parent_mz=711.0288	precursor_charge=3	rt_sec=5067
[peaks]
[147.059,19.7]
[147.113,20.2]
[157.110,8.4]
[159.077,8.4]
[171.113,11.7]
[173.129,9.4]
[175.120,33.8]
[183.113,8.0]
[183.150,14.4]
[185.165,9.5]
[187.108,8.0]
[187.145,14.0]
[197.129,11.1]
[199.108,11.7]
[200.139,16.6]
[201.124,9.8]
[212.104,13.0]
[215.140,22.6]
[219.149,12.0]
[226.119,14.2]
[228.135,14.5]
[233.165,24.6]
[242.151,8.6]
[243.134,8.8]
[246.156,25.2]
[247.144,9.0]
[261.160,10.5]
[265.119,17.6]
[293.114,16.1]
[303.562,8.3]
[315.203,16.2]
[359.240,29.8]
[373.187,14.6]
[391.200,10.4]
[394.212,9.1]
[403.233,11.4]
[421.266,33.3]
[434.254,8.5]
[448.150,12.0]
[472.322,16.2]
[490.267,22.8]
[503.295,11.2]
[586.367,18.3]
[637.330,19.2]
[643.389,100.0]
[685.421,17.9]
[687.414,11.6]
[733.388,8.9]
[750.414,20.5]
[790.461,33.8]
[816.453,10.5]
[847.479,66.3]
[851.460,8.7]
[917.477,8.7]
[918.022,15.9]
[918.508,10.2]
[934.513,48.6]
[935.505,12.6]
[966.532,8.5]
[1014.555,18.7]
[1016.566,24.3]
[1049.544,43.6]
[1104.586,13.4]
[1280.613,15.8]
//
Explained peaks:
- 175.12: y1 +R
- 246.16: y2 +A
- 359.24: y3 +L
- 472.32: y4 +L
- 586.37: y5 +N
- 643.39: y6 +G
- 790.46: y7 +F
- 847.48: y8 +G
- 934.51: y9 +S
- 1049.54: y10 +D
- 1280.61: y12 +GC[Propionamide]
- 391.20: b3 +DKF
- 490.27: b4 +V
- 637.33: b5 +F
- 750.41: b6 +I
- 851.46: b7 +T
- 157.11: y1-18
- 917.48: y9-17
- 226.12: b2-18
- 373.19: b3-18
- 733.39: b6-17
- 159.08: int TG
- 187.15: int IT-28
- 197.13: int IT-18
- 200.14: int NL-28
- 215.14: int IT
- 219.15: int FV-28
- 228.14: int NL
- 233.17: int FI-28
- 247.14: int FV
- 261.16: int FI
- 394.21: int FVF
- 448.15: int TGC[Propionamide]D
First choice: DKFVFITGC[Propionamide]DSGFGNLLAR
Confidence: 0.99
Alternatives: none
Modified residues: propionamide on C9
Matched intensity: 64%
Bonds covered: 15 of 18
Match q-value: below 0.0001
Neutral mass: 2130.065 Da

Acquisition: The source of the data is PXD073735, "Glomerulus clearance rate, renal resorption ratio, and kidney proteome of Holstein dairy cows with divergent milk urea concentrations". The sample comes from Bos taurus. Sample details: strain: German Holstein; material: kidney cortex and medulla; medium: total mixed ration, 15% crude protein. Protein cleavage by trypsin. Mass spectrometer: Q Exactive HF.